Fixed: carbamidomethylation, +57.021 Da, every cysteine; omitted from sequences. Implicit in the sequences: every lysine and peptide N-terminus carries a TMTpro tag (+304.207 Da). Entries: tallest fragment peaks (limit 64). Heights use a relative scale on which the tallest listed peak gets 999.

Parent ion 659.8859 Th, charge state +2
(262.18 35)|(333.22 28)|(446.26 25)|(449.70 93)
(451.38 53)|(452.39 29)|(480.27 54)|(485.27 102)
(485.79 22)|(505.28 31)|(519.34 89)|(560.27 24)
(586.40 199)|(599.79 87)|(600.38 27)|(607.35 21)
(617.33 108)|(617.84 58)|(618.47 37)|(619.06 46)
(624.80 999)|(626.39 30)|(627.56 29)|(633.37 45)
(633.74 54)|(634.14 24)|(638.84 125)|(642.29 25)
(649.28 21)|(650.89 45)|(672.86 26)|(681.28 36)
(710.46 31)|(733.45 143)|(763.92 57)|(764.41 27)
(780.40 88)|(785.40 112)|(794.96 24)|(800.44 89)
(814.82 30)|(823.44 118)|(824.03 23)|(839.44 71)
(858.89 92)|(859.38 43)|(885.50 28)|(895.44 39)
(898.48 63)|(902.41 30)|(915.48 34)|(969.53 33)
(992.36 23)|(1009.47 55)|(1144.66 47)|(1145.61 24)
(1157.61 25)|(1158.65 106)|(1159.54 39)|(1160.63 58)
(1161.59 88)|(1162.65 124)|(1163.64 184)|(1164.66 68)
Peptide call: VDVDGVAALR
Conf.: 90%
Formula: C51[13C]7H100N14[15N]2O18
Monoisotopic mass: 1317.7577 Da
Precursor mass error: -0.3 ppm
Source protein: Diaminobutyrate-pyruvate transaminase & L-2,4-diaminobutyrate decarboxylase (KY5_6408c, A0A291QIU2)
Location: 462-471
Species: Streptomyces formicae
Order not fixed by the main ion series: V3-D4, G5-L9
Peak assignments: 586.40 y6; 800.44 y8; 915.48 y9; 519.34 b2; 733.45 b4; 1144.66 b9; 898.48 y9-NH3; 600.38 b3-H2O; 1145.61 b9 isotope

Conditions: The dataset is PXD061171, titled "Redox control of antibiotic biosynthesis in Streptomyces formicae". Species of origin: Streptomyces formicae. Proteins were subjected to digestion with trypsin. Recorded with CID fragmentation (instrument: Orbitrap Eclipse). Fragment masses are of low resolution, good to about 0.5 m/z.